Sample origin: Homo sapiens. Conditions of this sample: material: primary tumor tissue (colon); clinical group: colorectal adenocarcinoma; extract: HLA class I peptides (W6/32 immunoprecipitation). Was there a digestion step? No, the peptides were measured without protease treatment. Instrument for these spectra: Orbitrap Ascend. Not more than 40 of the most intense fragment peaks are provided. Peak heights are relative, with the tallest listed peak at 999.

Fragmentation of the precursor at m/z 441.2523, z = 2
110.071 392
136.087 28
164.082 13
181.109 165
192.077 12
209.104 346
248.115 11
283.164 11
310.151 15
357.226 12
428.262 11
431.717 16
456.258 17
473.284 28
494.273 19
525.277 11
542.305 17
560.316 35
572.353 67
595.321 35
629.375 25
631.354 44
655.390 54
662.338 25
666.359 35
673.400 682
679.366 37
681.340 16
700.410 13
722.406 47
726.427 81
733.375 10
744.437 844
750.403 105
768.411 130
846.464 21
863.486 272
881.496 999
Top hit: HATVRNAL
Reliability: very high, 99%
Runners-up: nothing close
Mods: none
Calculated mass: 880.4879 Da
Backbone bonds with an ion: 7 of 7
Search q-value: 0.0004
Organism: Homo sapiens
Precursor neutral mass: 880.490 Da
Fragment matches: 881.496 = precursor | 744.437 = y7 | 673.400 = y6 | 110.071 = imm(H) | 209.104 = b2 | 181.109 = a2 | 750.403 = b7 | 726.427 = y7-H2O | 572.353 = y5 | 655.390 = y6-H2O | 722.406 = a7 | 679.366 = b6 | 473.284 = y4 | 662.338 = b6-NH3 | 456.258 = y4-NH3 | 310.151 = b3 | 357.226 = TVR internal | 283.164 = b5++ | 428.262 = ATVR internal | 733.375 = b7-NH3